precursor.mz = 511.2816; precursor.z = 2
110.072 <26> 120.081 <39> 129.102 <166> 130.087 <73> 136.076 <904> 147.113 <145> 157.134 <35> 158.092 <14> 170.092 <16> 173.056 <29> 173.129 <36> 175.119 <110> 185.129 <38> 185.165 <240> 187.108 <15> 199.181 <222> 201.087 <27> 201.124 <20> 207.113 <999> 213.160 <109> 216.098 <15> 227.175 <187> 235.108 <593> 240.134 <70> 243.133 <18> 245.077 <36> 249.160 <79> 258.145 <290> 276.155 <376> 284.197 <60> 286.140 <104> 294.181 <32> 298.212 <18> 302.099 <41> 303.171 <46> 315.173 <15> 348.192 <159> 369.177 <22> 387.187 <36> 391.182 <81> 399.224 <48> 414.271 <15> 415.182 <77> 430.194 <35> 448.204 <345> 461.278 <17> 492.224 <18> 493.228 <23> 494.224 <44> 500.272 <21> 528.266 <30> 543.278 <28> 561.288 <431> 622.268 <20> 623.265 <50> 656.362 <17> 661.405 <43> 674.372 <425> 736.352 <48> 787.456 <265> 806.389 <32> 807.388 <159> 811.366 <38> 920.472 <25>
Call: AYILLGDEK
Assignment confidence: firm
Competing matches: none found
Elemental formula: C47H76N10O15; Theoretical neutral mass: 1020.5492 Da; Bonds covered: 7 of 8; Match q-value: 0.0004; Order not fixed by the main ion series: A1-Y2
Fragment matches:
129.102: y1-H2O
130.087: y1-NH3
136.076: imm Y
147.113: y1
173.056: int. GD
199.181: int. IL-CO
207.113: a2
227.175: int. IL
235.108: b2
245.077: int. DE
258.145: y2-H2O
276.155: y2
284.197: int. LLG
286.140: int. LGD
302.099: int. GDE
348.192: b3
391.182: y3
399.224: int. LLGD
415.182: int. LGDE
430.194: y4-H2O
448.204: y4
461.278: b4
543.278: y5-H2O
561.288: y5
656.362: y6-H2O
674.372: y6
787.456: y7

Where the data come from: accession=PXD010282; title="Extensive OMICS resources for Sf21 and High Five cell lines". The study's record names Spodoptera frugiperda and Trichoplusia ni. The sample: strain: Sf21; material: cells; extract: tryptic peptides, high pH reversed-phase prefractionated; method: MaxQuant Andromeda peak list, HCD FTMS. The enzyme used for digestion was trypsin. Multiply charged fragments may be listed at their singly charged m/z, since the data were charge-deconvoluted.